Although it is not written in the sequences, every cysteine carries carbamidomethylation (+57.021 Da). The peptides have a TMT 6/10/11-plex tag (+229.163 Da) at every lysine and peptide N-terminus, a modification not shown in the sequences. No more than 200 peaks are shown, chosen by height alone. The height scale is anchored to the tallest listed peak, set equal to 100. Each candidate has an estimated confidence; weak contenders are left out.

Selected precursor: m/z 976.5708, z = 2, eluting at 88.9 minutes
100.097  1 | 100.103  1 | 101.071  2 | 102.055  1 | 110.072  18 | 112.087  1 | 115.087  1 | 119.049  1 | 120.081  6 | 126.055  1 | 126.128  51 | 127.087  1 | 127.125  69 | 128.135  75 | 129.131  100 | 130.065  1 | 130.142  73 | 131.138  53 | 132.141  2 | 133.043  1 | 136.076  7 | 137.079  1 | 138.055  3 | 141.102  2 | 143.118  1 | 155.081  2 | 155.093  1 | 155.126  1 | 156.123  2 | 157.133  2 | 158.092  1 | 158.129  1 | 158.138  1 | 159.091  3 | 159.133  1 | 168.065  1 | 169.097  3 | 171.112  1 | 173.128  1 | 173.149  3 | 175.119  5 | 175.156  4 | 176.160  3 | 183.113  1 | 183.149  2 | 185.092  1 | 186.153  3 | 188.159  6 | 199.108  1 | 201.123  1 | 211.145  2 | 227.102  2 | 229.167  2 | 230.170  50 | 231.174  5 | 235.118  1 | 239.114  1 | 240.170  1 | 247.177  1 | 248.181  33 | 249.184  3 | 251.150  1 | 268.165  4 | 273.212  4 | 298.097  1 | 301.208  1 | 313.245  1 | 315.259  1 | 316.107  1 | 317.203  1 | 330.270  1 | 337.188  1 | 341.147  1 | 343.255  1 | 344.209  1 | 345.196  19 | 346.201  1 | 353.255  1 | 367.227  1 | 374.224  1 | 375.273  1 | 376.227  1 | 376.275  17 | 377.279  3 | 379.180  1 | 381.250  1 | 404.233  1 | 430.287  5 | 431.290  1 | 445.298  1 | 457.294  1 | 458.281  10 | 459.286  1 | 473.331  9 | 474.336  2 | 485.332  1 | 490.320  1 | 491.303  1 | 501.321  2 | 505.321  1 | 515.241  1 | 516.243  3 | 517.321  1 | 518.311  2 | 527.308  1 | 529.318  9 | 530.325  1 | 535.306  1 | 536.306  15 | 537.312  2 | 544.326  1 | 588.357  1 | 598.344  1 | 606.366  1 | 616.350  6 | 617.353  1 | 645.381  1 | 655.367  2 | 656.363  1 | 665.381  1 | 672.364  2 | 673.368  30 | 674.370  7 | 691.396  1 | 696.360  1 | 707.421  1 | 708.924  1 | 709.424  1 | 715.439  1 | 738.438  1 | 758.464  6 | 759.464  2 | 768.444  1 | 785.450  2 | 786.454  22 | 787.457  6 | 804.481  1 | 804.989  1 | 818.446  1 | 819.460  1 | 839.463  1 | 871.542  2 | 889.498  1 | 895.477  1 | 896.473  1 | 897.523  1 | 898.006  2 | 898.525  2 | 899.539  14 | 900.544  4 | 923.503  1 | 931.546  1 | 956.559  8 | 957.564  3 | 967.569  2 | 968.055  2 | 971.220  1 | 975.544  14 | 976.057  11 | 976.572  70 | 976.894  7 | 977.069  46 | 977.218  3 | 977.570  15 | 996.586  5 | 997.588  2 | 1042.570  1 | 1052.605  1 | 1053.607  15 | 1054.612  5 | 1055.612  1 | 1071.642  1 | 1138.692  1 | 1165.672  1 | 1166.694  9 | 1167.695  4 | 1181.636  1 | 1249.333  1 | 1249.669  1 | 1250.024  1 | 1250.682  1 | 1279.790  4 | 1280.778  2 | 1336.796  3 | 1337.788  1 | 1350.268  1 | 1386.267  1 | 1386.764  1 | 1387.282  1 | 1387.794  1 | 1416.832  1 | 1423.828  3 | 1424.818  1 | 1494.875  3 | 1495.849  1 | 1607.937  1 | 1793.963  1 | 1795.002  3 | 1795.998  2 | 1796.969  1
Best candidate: DIASGLIGPLIHCK (near certain)
Molecular formula: C82[13C]8H152N20[15N]2O23S; Theoretical neutral mass: 1951.1330 Da; Bond coverage: 13 of 13; Source protein: ferroxidase (CP, A0A3Q1NJB1); Position in protein: 188-201; Stretches of unproven order: none
Peak assignments:
110.072,immonium H
126.128,reporter
127.087,int(GP-CO)
127.125,reporter
128.135,reporter
129.131,reporter
130.142,reporter
131.138,reporter
132.141,reporter iso1
133.043,immonium C(cam)
143.118,int(GL-CO)
155.081,int(GP)
171.112,int(GL)
183.149,int(PL-CO)
211.145,int(PL)
230.170,cleaved tag
231.174,cleaved tag iso1
251.150,int(IH)
268.165,int(IGP)
298.097,int(HC)
317.203,a1
345.196,b1
346.201,b1 iso1
376.275,y1
377.279,y1 iso1
381.250,int(LIGP)
430.287,a2
431.290,a2 iso1
458.281,b2
459.286,b2 iso1
501.321,a3
527.308,y7++
529.318,b3
530.325,b3 iso1
536.306,y2
537.312,y2 iso1
588.357,a4
598.344,b4-H2O
616.350,b4
617.353,b4 iso1
655.367,b5-H2O
673.368,b5
674.370,b5 iso1
708.924,b12++
709.424,b12++ iso1
758.464,a6
759.464,a6 iso1
768.444,b6-H2O
786.454,b6
787.457,b6 iso1
804.481,y13++
804.989,y13++ iso1
871.542,a7
899.539,b7
900.544,b7 iso1
956.559,b8
957.564,b8 iso1
967.569,p-H2O++
968.055,p-NH3++
976.572,p++
977.069,p++ iso1
977.570,p++ iso2
996.586,y6
997.588,y6 iso1
1053.607,b9
1054.612,b9 iso1
1055.612,b9 iso2
1166.694,b10
1167.695,b10 iso1
1279.790,b11
1336.796,y10
1416.832,b12
1423.828,y11
1494.875,y12
1607.937,y13

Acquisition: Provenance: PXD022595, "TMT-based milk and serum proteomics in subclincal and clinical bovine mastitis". The sample under study is from Bos taurus. Naturally occurring bovine mastitis was studied by quantifying milk and serum proteome changes in healthy cows, cows with subclinical mastitis and cows with clinical mastitis. Samples from individual cows were TMT sixplex labelled together with a pooled internal standard and analysed by shotgun LC-MS/MS; these runs are the serum sets. Conditions of this sample: material: serum. The protease here was trypsin. Instrument used: Q Exactive.